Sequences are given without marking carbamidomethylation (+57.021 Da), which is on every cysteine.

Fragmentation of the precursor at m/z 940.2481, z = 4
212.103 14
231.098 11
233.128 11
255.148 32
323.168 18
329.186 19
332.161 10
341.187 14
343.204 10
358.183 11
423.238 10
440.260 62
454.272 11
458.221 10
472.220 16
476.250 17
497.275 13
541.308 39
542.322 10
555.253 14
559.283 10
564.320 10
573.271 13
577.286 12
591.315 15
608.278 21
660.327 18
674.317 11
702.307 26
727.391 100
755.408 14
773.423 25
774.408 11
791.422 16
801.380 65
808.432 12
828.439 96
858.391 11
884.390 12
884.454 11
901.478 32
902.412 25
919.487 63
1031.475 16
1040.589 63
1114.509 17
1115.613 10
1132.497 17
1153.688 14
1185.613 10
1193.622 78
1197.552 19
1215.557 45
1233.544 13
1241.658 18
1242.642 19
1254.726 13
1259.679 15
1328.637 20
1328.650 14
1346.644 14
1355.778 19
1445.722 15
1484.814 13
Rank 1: ATGVFTTLQPVGSIPPYNTEVTETTIVITWTPAPR
Match probability: 99%
Mods: none
Elemental formula: C172H269N41O53
Matched intensity: 62%
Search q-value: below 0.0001
Measured neutral mass: 3756.963 Da
Residues whose order the peaks leave open: A1-V4, T6-L8, P10-V11, G12-S13, P15-T22, V27-I28, A33-R35
What each peak is:
212.103 14 b3-H2O+
231.098 11 TE internal
233.128 11 none
255.148 32 y2-NH3+
323.168 18 none
329.186 19 b4+
332.161 10 none
341.187 14 none
343.204 10 y3+
358.183 11 none
423.238 10 y4-NH3+
440.260 62 y4+
454.272 11 none
458.221 10 none
472.220 16 PPYN internal
476.250 17 b5+
497.275 13 none
541.308 39 y5+
542.322 10 none
555.253 14 none
559.283 10 b6-H2O+
564.320 10 none
573.271 13 PPYNT internal
577.286 12 none
591.315 15 none
608.278 21 none
660.327 18 b7-H2O+
674.317 11 none
702.307 26 PPYNTE internal
727.391 100 y6+
755.408 14 none
773.423 25 b8-H2O+
774.408 11 none
791.422 16 b8+
801.380 65 none
808.432 12 none
828.439 96 y7+
858.391 11 none
884.390 12 none
884.454 11 none
901.478 32 b9-H2O+
902.412 25 none
919.487 63 b9+
1031.475 16 none
1040.589 63 y9+
1114.509 17 none
1115.613 10 b11+
1132.497 17 none
1153.688 14 y10+
1185.613 10 none
1193.622 78 y21++
1197.552 19 none
1215.557 45 none
1233.544 13 none
1241.658 18 b13-H2O+
1242.642 19 b13-NH3+
1254.726 13 y11+
1259.679 15 b13+
1328.637 20 none
1328.650 14 none
1346.644 14 none
1355.778 19 y12+
1445.722 15 none
1484.814 13 y13+

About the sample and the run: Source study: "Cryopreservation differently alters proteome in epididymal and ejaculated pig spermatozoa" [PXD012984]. The sample was sourced from Sus scrofa domesticus. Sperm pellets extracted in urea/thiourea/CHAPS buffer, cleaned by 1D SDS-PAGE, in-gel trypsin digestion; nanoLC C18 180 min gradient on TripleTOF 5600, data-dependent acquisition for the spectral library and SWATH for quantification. Sample conditions: material: spermatozoa. Proteins were digested with trypsin. For these measurements the instrument was TripleTOF 5600.